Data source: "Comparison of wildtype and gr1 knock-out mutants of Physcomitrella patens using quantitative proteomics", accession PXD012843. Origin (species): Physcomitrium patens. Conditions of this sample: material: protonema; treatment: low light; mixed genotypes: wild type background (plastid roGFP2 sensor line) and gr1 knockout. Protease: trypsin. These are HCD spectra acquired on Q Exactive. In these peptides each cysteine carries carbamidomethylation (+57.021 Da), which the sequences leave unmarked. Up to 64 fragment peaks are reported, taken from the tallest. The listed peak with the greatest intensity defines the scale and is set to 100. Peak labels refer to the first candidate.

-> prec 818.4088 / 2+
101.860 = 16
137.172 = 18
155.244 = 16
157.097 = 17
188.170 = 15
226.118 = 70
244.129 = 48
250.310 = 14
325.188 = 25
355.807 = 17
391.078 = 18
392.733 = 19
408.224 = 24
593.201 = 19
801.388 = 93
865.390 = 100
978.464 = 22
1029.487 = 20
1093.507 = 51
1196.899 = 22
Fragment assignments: 157.097 -> b2, 226.118 -> b3-H2O, 244.129 -> b3, 325.188 -> b4-H2O, 801.388 -> y7-CH4SO, 865.390 -> y7, 1093.507 -> y9
Top hit: VGSVSIDLPAM[Oxidation]M[Oxidation]QQK
Estimated confidence: fairly high
Modified residues: oxidation on M11 and oxidation on M12
Theoretical neutral mass: 1634.8008 Da
Precursor error: +1.4 ppm
Explained intensity: 63%
Protein match: Dihydrolipoyl dehydrogenase (LOC112294508, A9SNH9)
Organism: Physcomitrium patens